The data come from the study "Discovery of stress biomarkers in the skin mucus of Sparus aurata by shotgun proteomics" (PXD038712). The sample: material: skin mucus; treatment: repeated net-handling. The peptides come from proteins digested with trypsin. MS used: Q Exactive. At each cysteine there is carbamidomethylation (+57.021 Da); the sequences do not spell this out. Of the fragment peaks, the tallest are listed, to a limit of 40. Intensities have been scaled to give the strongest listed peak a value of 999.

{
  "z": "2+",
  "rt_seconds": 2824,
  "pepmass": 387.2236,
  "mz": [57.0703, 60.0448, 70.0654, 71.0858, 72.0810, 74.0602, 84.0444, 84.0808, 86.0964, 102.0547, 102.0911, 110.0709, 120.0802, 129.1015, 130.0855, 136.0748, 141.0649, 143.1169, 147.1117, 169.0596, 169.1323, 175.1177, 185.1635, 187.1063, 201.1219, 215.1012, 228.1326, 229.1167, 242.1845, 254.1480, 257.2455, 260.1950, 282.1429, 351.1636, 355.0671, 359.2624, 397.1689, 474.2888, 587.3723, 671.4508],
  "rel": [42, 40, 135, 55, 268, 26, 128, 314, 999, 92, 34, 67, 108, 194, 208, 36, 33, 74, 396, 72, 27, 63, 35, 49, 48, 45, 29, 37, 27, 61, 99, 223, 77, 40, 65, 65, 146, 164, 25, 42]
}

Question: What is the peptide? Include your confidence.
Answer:
1) EGLDVIK	very high, 99%

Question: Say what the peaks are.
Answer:
immonium V: 72.0810
immonium E-H2O: 84.0444
immonium K-NH3: 84.0808
immonium L/I: 86.0964
a1: 102.0547
y1-H2O: 129.1015
y1-NH3: 130.0855
y1: 147.1117
b2-H2O: 169.0596
internal DV-CO: 187.1063
internal LD-CO: 201.1219
internal DV: 215.1012
internal LD: 229.1167
y2-H2O: 242.1845
y2: 260.1950
b3-H2O: 282.1429
y3: 359.2624
b4-H2O: 397.1689
y4: 474.2888
y5: 587.3723

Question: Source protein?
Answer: Peptidyl-prolyl cis-trans isomerase (PPIF, A0A671XFE4), residues 162 to 168.

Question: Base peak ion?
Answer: Peak m/z 86.0964 -> immonium L/I: the immonium ion of leucine or isoleucine.

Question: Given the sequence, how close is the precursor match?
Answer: Theory gives m/z 387.2238; the error is then -0.5 ppm.